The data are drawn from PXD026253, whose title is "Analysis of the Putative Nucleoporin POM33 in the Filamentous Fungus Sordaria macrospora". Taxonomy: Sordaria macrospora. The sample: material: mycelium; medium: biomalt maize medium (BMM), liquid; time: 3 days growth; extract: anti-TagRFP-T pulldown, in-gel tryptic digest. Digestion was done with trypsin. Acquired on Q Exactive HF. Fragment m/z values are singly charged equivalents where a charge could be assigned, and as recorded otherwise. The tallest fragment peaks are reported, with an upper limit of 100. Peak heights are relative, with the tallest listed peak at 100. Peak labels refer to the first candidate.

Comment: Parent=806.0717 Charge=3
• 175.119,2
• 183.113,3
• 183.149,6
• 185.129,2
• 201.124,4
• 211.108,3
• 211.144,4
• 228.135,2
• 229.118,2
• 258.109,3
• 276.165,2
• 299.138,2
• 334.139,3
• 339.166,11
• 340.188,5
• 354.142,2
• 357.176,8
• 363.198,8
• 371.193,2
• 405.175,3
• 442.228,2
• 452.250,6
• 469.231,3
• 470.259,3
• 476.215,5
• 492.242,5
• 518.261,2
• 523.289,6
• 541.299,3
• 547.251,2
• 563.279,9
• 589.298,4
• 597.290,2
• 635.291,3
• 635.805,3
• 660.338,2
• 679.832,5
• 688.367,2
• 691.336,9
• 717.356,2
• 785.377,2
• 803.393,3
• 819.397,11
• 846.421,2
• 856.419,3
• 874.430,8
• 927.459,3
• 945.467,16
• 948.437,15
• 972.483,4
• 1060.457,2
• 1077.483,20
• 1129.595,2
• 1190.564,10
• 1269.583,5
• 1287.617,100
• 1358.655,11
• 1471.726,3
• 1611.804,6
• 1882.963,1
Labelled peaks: y1 at 175.119, y2 at 276.165, y3 at 363.198, y4 at 492.242, y5 at 563.279, y6 at 691.336, y7 at 819.397, y8 at 948.437, y9 at 1077.483, y10 at 1190.564, y11 at 1287.617, y12 at 1358.655, y12(2+) at 679.832, y13 at 1471.726, b2 at 229.118, b3 at 357.176, b4 at 470.259, b5 at 541.299, b6 at 688.367, b7 at 803.393, b8 at 874.430, b9 at 945.467, b11 at 1129.595, y9-NH3 at 1060.457, y11-NH3(2+) at 635.805, b2-H2O at 211.108, b3-H2O at 339.166, b4-H2O at 452.250, b5-H2O at 523.289, b7-H2O at 785.377, b8-H2O at 856.419, b9-H2O at 927.459, a2 at 201.124, int(PL-CO) at 183.149, int(IA) at 185.129, int(PL) at 211.144, int(VQ) at 228.135, int(EQ) at 258.109, int(AFD) at 334.139, int(PLE) at 340.188, int(DAAI) at 371.193, int(AFDA) at 405.175, int(PLEE) at 469.231, int(PLEEQ) at 597.290
Ranked matches:
1) EVQIAFDAAIAPLEEQQAESTR [0.99]
Mods: none; Elemental formula: C104H166N28O38; Precursor error: +0.6 ppm; Explained intensity: 88%; From protein: GB1/RHD3-type G domain-containing protein (SEY1, A0A8S8ZF01); Protein's organism: Sordaria macrospora; Measured neutral mass: 2415.193 Da